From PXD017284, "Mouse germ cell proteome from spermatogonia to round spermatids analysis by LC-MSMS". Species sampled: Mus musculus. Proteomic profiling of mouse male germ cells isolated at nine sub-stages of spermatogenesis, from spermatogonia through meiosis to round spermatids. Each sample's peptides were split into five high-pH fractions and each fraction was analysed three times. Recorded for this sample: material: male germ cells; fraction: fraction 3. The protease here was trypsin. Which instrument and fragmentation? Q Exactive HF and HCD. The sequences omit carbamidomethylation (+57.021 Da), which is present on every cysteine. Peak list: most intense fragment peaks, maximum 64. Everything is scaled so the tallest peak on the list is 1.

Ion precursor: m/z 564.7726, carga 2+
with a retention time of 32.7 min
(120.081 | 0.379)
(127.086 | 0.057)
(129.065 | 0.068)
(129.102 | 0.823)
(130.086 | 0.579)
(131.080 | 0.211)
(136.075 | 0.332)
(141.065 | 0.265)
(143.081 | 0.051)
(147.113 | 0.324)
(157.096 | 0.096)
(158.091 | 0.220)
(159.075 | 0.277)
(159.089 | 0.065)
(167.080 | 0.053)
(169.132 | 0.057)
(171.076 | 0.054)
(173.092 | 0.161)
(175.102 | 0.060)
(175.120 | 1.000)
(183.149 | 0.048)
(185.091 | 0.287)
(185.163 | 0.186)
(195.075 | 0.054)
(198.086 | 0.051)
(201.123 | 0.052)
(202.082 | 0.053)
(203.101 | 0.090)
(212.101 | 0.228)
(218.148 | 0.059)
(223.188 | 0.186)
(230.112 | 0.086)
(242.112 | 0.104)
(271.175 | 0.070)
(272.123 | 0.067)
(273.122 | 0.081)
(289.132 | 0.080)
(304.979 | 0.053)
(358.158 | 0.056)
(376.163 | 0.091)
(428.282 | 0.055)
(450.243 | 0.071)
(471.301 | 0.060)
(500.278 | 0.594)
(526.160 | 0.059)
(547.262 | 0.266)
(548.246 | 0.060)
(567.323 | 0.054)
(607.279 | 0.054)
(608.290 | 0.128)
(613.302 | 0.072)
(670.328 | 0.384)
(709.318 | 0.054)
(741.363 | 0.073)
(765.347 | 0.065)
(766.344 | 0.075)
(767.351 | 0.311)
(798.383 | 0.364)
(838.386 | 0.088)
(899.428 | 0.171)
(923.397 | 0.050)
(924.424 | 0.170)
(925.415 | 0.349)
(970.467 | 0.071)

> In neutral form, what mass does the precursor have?
Applying (m/z − 1.00728) × 2 yields 1127.531 Da.

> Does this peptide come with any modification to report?
No, there is none to report.

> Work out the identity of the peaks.
y1 (175.120); y3 (450.243); y4 (613.302); y5 (670.328); y6 (741.363); y7 (798.383); y8 (899.428); y9 (970.467); b2 (159.075); b3 (230.112); y1-NH3 (158.091); b2-H2O (141.065); b3-H2O (212.101); a2 (131.080); immonium F (120.081); immonium Y (136.075)

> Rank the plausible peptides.
GTATGAGYFQR (99%)

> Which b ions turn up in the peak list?
b2 and b3.

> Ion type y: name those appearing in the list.
y1, y3, y4, y5, y6, y7, y8 and y9.